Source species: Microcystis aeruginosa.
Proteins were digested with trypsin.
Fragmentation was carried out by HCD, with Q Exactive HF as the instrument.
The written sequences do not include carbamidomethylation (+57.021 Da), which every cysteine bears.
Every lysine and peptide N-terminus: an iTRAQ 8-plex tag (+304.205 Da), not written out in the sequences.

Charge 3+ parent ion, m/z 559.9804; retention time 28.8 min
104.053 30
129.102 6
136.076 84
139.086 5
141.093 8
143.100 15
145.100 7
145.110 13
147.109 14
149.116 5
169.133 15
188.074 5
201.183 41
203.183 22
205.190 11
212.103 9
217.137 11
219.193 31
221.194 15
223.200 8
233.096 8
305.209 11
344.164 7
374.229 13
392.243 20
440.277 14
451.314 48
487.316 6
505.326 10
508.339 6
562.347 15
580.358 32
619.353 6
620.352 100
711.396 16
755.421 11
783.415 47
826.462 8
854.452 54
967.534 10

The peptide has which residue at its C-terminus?
Lysine [K].

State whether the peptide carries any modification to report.
No modifications to list.

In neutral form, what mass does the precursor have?
1676.919 Da, obtained as 3 × (m/z − 1.00728).

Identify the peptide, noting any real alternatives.
1. SIDYALMEK - confident, 99%

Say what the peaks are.
b3 (620.352); immonium Y (136.076); b5 (854.452); y1 (451.314); b4 (783.415); y2 (580.358); immonium M (104.053); b1 (392.243); y3 (711.396); y2-H2O (562.347); whole tag (305.209); a4 (755.421); b6 (967.534); b2 (505.326); a5 (826.462); b2-H2O (487.316)

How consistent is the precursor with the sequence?
Computed m/z 559.9829, giving -4.5 ppm error.